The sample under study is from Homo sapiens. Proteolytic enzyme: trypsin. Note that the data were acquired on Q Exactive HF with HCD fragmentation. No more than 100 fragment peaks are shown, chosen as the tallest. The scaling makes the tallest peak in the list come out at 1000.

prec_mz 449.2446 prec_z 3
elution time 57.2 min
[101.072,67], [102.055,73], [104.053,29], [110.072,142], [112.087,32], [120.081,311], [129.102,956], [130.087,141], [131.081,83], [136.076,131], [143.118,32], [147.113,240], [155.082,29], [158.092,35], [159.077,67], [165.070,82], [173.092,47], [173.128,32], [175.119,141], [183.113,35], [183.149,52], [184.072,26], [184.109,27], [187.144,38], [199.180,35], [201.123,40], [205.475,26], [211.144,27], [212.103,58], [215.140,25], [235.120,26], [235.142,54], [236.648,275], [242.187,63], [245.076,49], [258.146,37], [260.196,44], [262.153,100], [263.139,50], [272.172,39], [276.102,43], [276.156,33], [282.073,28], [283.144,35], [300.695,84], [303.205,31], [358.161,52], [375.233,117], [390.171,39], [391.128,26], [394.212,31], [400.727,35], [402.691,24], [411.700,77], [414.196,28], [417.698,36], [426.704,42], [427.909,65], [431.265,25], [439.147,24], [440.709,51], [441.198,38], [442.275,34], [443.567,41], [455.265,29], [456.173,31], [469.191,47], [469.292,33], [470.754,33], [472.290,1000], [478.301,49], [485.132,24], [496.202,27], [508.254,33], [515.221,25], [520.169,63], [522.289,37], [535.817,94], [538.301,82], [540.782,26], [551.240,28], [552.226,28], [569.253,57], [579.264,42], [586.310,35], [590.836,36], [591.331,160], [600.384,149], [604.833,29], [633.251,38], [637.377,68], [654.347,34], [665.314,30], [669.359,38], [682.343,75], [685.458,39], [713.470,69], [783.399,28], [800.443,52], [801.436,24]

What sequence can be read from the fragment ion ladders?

At charge 3+, a precursor m/z of 449.2446 gives a neutral mass of 1344.712 Da.

The y-ion series, read from the C-terminus, with a start of 19.018 (water plus a proton):
y1 175.119: +156.101 = R
y2 262.153: +87.034 = S
y3 375.233: +113.080 = L/I
y4 472.290: +97.057 = P
y5 600.384: +128.094 = K
y6 713.470: +113.086 = L/I
Remaining mass between the last y ion and MH+: 632.25 = an unresolved gap

b ions read from the N-terminal end; the starting point is a proton (1.007):
b2 276.102: +275.095 = possibly C(+71.04) + T, or M(+15.99) + Q (order not shown)
b3 391.128: +115.026 = D
b4 520.169: +129.041 = E
b5 633.251: +113.082 = L/I

From these steps alone: [275.095 Da]DELLKPLSR. L is written for L/I.

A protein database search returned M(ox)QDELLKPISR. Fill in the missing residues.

The gap of 275.095 is M(ox)Q, calculated 275.094.
The peptide's calculated mass is 1344.707 Da.

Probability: 99%
Peak annotations:
y(1): 175.119
y(2): 262.153
y(3): 375.233
y(4): 472.290
y(4) 2+: 236.648
y(5): 600.384
y(5) 2+: 300.695
y(6): 713.470
y(8) 2+: 478.301
y(9) 2+: 535.817
b(2): 276.102
b(3): 391.128
b(4): 520.169
b(5): 633.251
b(10) 2+: 586.310
y(1)-NH3: 158.092
y(4)-NH3: 455.265
y(8)-H2O 2+: 469.292
y(10)-H2O 2+: 590.836
y(10)-NH3 2+: 591.331
b(2)-CH4SO: 212.103
b(4)-CH4SO: 456.173
b(6)-CH4SO: 682.343
parent-CH4SO 3+: 427.909
parent-NH3 3+: 443.567
internal-DEL: 358.161
imm. Q: 101.072
imm. E: 102.055
imm. M: 104.053
imm. R-NH3: 112.087